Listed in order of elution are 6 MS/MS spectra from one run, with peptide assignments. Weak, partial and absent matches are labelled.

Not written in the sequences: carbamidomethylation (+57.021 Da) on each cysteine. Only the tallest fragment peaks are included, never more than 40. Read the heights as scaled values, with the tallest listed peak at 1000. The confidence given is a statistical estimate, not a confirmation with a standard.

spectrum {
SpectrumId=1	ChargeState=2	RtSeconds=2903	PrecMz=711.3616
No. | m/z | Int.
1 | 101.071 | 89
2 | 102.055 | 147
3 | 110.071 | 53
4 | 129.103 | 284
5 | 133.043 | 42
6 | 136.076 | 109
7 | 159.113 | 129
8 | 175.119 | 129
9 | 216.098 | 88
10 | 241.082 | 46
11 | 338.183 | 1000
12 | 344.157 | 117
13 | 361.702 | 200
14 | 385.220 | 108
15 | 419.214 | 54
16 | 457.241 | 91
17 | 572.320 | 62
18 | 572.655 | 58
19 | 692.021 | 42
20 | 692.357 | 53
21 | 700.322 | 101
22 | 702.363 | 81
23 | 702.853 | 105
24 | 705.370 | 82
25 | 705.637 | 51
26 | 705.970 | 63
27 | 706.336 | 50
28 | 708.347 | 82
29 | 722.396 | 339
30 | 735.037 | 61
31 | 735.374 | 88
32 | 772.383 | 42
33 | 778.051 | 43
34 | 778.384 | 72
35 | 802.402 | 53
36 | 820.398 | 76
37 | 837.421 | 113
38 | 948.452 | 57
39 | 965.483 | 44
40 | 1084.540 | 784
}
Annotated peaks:
mz,ion
175.119,y1 +R
338.183,y2 +Y
722.396,y5 +LRD
361.702,y5++
837.421,y6 +N(deam)
419.214,y6++
965.483,y7 +Q
216.098,b2 +SQ
344.157,b3 +Q
457.241,b4 +L
700.322,b6 +QN(deam)
1084.540,b9 +LRD
705.370,y5-NH3
820.398,y6-NH3
948.452,y7-NH3
702.363,prec-H2O++
702.853,prec-NH3++
385.220,internal-N(deam)LR
101.071,imm Q
136.076,imm Y
Best hit: SQQLQN(deam)LRDYR, almost certain
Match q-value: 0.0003
Neutral mass: 1420.709 Da

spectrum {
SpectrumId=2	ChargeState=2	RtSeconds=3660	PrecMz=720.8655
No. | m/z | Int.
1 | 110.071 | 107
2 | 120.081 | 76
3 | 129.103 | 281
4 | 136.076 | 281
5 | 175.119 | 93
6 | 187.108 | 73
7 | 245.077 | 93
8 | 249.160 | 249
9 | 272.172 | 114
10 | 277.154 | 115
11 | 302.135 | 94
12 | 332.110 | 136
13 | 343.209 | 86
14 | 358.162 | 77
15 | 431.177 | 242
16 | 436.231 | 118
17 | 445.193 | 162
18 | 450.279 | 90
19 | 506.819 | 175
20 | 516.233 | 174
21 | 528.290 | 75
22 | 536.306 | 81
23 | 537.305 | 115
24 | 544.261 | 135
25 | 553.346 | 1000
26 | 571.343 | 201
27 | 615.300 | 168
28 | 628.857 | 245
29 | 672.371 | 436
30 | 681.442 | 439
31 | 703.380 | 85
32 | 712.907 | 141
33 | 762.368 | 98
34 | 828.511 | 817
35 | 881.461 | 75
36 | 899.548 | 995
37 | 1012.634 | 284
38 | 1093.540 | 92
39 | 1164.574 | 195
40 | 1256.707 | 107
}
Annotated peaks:
mz,ion
175.119,y1 +R
110.071,imm H
120.081,imm F
Best hit: TVGVDNEPIFHGR, less likely
Neutral mass: 1439.716 Da

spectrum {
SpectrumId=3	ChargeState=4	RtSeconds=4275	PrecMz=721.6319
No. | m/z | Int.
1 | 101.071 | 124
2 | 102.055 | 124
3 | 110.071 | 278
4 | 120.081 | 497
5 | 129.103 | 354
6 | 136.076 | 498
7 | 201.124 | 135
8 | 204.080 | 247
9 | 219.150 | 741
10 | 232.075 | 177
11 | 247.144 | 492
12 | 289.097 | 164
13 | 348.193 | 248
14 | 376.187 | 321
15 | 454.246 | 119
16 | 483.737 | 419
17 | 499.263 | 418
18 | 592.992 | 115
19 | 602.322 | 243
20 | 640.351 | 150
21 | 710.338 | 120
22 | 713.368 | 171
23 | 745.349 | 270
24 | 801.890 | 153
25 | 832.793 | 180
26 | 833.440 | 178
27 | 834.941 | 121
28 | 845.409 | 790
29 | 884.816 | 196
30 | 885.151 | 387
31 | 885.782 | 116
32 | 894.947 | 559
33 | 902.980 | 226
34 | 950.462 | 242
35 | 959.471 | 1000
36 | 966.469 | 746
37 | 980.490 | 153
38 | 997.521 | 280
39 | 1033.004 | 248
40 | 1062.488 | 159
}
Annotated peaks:
mz,ion
966.469,y8
483.737,y8++
832.793,y22+++
884.816,y24+++ +GV
232.075,b2 +CA
289.097,b3 +G
902.980,b17++
602.322,b17+++
204.080,a2
110.071,imm H
136.076,imm Y
885.151,y24+++ isotope
Best hit: CAGVTVSKLTLN(-nh3)RNGLHLPSYSPYPR, less likely; CAGVTVSKLTLNRN(-nh3)GLHLPSYSPYPR, less likely
Localization is not certain.
Neutral mass: 2882.498 Da

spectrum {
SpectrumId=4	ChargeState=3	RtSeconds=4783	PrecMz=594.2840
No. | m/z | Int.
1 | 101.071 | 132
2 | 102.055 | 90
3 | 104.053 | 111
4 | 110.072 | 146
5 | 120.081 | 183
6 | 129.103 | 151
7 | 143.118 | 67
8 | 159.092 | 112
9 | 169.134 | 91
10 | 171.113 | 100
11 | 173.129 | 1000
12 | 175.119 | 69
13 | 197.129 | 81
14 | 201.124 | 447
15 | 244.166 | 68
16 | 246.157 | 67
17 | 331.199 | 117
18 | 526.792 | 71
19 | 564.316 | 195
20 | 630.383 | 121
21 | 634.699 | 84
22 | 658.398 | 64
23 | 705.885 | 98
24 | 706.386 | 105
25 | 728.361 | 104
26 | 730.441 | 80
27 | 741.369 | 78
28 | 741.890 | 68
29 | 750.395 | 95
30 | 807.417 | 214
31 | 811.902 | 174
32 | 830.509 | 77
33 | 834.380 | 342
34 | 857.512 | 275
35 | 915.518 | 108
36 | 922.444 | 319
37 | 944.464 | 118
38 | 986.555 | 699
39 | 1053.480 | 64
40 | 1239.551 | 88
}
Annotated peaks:
mz,ion
807.417,y5
922.444,y6 +D
1053.480,y7 +M
1239.551,y9 +DA
834.380,y13++
171.113,b2 +IG
728.361,b7
143.118,a2
102.055,imm E
104.053,imm M
120.081,imm F
159.092,imm W
Best hit: IGENKDAMDWWFRL, about even
Neutral mass: 1779.830 Da

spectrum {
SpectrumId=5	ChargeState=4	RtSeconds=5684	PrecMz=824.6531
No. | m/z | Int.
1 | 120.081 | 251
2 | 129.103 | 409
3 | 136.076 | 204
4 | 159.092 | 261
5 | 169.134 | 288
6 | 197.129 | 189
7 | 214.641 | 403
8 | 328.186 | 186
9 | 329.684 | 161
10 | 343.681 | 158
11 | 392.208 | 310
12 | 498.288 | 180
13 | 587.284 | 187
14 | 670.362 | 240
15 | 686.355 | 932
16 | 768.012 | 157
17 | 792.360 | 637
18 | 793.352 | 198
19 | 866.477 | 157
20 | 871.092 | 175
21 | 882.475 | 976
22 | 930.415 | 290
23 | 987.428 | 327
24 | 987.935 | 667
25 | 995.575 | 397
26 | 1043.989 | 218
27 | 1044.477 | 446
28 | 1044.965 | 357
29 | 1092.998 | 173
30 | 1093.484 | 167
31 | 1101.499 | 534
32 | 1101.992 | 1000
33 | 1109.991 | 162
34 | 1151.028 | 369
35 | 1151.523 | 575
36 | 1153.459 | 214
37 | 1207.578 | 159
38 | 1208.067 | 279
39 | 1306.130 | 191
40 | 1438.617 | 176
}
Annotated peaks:
mz,ion
1153.459,y9
1438.617,y11 +WV
930.415,y15++
987.428,y16++ +N
1043.989,y17++ +L
1101.499,y18++ +D
1151.028,y19++ +V
1207.578,y20++ +L
587.284,b5
686.355,b6 +V
882.475,b8 +PV
995.575,b9 +L
129.103,y1-H2O
1092.998,y18-NH3++
328.186,internal-LVD
136.076,imm Y
159.092,imm W
987.935,y16++ isotope
1101.992,y18++ isotope
1151.523,y19++ isotope
Best hit: TPLM(ox)QVPVLVDLNGNHLWVN(deam)CEQHYSSK, about even; TP(ox)LMQVPVLVDLNGNHLWVN(deam)CEQHYSSK, less likely; TPLM(ox)QVPVLVDLNGNHLWVNCEQ(deam)HYSSK, less likely
Localization is not certain.
Neutral mass: 3294.583 Da

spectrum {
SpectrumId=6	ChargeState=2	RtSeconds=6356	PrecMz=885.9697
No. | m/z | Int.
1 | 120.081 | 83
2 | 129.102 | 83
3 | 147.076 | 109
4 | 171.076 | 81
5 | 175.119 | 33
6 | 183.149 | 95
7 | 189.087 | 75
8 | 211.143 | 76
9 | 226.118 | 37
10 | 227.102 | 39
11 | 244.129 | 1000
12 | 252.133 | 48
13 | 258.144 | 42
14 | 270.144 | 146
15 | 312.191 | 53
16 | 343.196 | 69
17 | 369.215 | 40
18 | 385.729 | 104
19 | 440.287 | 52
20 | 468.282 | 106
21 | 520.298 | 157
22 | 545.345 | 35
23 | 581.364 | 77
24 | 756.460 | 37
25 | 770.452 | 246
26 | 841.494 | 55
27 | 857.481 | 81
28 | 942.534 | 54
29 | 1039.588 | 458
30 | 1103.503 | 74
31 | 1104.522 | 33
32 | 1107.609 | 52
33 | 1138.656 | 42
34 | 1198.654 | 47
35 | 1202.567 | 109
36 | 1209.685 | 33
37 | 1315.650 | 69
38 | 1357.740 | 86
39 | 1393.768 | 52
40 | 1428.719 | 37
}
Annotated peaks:
mz,ion
147.076,y1 +Q
244.129,y2 +P
343.196,y3 +V
1103.503,b10
1202.567,b11 +V
1315.650,b12 +L
226.118,y2-H2O
227.102,y2-NH3
120.081,imm F
Best hit: VFDGELQEGQVLIVPQ, highly likely
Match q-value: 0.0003
Neutral mass: 1769.925 Da

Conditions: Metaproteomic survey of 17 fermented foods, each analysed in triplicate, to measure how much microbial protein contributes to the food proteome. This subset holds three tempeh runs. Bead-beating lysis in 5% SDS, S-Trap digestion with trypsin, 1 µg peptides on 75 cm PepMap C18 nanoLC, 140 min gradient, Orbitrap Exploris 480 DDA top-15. Experimental condition: material: tempeh; extract: SDS lysate, S-Trap tryptic peptides. Enzyme: trypsin. The measurements used Orbitrap Exploris 480 as the mass spectrometer and HCD for fragmentation.